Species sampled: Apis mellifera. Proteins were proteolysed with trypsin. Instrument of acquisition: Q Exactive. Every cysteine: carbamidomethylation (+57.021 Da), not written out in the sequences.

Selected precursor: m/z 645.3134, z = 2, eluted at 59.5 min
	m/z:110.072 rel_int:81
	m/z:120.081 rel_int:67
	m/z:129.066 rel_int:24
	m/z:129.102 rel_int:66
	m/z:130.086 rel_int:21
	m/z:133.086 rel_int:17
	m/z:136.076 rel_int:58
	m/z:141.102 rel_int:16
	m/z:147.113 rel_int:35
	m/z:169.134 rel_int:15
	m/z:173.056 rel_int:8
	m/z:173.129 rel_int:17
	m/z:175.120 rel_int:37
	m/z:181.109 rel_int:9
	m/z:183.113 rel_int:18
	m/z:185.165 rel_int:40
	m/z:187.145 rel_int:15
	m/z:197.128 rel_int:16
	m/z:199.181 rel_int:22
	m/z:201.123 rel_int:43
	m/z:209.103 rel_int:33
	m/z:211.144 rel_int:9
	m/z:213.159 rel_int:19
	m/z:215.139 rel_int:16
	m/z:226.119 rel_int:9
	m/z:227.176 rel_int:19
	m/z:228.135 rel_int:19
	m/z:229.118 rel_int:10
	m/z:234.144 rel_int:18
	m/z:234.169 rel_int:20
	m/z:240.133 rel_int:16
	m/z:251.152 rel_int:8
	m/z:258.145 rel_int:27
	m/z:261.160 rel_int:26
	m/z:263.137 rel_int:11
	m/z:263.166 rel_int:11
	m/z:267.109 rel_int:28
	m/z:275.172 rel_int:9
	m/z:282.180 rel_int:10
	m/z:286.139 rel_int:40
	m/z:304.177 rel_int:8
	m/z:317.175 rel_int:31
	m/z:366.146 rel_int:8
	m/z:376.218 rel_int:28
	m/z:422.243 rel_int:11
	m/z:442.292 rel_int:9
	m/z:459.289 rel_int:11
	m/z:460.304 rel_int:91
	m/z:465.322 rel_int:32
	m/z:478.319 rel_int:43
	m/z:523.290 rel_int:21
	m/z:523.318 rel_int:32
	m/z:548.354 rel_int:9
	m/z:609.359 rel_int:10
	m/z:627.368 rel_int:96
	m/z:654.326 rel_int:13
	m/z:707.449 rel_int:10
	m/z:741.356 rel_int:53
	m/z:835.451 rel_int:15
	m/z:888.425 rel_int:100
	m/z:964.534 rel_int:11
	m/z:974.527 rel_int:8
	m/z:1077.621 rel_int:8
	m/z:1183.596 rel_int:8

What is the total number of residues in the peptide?
Number of residues: 12.

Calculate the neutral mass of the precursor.
Computed: 1288.612 Da. Method: (m/z − 1.00728) × 2.

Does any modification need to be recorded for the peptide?
No modification to report.

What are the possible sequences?
1. AGSSVFSMFTQK (confident, 99%)

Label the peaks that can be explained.
imm. F	120.081
b2	129.066
y1-H2O	129.102
y1-NH3	130.086
y1	147.113
y2-NH3	258.145
y2	275.172
internal-FSM	366.146
y3	376.218
y4	523.290
y5	654.326
y6	741.356
y7	888.425

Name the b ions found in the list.
b2.